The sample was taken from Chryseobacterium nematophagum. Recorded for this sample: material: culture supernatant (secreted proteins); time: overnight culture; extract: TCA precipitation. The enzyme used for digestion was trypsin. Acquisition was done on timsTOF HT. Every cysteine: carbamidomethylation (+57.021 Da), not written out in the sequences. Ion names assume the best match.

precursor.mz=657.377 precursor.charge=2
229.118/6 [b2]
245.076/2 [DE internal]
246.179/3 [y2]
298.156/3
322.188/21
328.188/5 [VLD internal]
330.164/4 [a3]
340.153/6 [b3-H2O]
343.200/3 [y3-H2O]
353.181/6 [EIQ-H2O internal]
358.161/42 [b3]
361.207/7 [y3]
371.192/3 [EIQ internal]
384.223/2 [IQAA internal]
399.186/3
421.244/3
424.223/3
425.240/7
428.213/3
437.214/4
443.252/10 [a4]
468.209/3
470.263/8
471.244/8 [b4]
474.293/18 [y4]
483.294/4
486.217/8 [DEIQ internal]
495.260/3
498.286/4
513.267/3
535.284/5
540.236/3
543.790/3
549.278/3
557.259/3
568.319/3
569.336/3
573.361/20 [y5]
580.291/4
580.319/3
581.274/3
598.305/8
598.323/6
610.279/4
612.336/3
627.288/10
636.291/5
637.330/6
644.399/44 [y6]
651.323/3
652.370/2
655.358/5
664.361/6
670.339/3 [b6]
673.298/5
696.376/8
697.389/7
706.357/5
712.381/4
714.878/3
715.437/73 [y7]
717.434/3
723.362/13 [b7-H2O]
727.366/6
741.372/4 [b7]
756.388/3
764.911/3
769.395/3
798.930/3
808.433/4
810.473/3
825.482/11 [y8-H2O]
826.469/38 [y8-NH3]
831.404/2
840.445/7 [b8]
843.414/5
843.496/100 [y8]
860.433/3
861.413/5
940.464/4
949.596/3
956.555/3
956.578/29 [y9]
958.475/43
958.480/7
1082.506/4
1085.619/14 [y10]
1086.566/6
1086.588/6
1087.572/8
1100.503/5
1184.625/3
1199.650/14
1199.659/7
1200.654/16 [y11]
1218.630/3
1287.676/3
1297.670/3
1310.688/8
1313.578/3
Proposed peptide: LDEIQAAVLDVK
P(correct): 99%
Chemical formula: C58H100N14O20
Theoretical neutral mass: 1312.7238 Da
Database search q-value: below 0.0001
Observed mass: 1312.739 Da